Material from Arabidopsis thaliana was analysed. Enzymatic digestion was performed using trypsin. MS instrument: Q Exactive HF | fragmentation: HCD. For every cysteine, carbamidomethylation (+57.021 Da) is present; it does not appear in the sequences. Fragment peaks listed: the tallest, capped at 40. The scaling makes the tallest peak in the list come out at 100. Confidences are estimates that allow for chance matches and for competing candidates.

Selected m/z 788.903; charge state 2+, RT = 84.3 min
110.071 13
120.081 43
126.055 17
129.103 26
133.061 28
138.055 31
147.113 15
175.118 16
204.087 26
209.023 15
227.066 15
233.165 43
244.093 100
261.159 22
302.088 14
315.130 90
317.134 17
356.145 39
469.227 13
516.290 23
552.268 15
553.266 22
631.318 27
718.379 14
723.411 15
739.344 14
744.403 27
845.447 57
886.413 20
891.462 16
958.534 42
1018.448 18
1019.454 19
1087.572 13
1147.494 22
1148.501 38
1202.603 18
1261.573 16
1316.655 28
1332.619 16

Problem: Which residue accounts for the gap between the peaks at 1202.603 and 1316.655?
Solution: gap=114.052; residue=asparagine (N); residue mass=114.043

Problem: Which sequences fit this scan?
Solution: {"LFNDELTLDNINR": 0.99}

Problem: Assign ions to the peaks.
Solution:
120.081	imm F
175.118	y(1)
233.165	a(2)
261.159	b(2)
516.290	y(4)
631.318	y(5)
744.403	y(6)
845.447	y(7)
958.534	y(8)
1087.572	y(9)
1202.603	y(10)
1316.655	y(11)

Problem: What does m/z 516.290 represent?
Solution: The annotation at m/z 516.290 is y(4), which stands for the last 4 residues (NINR), charge 1+.

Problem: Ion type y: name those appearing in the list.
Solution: y1, y4, y5, y6, y7, y8, y9, y10 and y11.

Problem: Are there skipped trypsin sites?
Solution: No, none.

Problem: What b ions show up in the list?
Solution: b2.